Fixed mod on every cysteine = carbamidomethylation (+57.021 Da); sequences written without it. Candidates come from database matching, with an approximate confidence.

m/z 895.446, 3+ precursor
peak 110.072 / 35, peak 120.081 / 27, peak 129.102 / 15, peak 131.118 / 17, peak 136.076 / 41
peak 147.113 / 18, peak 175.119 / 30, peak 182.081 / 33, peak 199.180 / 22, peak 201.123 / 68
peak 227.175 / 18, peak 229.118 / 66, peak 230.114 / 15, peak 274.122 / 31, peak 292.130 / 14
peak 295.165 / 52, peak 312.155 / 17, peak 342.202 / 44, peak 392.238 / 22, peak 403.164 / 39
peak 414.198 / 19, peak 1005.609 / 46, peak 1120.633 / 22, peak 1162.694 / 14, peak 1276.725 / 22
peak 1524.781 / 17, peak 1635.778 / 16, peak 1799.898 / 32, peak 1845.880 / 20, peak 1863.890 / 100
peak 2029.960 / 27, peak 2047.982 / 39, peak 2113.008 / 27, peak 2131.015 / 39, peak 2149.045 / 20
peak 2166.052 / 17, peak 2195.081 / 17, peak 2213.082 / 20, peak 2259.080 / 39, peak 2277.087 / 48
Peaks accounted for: 182.081 is y1, 295.165 is y2, 229.118 is b2, 342.202 is b3, 1524.781 is b13, 1863.890 is b16, 2047.982 is b18, 2277.087 is b20, 2166.052 is y19-CH4SO, 1799.898 is b16-CH4SO, 1845.880 is b16-H2O, 2029.960 is b18-H2O, 2131.015 is b19-H2O, 2213.082 is b20-CH4SO, 2259.080 is b20-H2O, 201.123 is a2, 199.180 is internal LL-CO, 227.175 is internal LL, 230.114 is internal TQ, 414.198 is internal PSTQ, 110.072 is H immonium, 136.076 is Y immonium
Putative peptide: DLLLM[Oxidation]SHLQETVQHSDPSTQILY, very likely
Modifications: oxidation on M5; Molecular formula: C117H186N30O40S; Intensity explained: 66%; Backbone bonds with an ion: 8 of 22; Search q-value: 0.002; Measured neutral mass: 2683.316 Da; Residues the ladder does not order: D1-L2, L4-Q13, H14-D16, P17-S18, T19-Q20

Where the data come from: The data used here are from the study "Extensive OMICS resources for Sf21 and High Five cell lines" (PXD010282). Species in the dataset: Spodoptera frugiperda and Trichoplusia ni. Experimental condition: strain: Sf21; material: cells; extract: tryptic peptides, high pH reversed-phase prefractionated; method: MaxQuant Andromeda peak list, HCD FTMS. Protein cleavage by trypsin. Charge deconvolution was applied to those fragments whose charge was readable.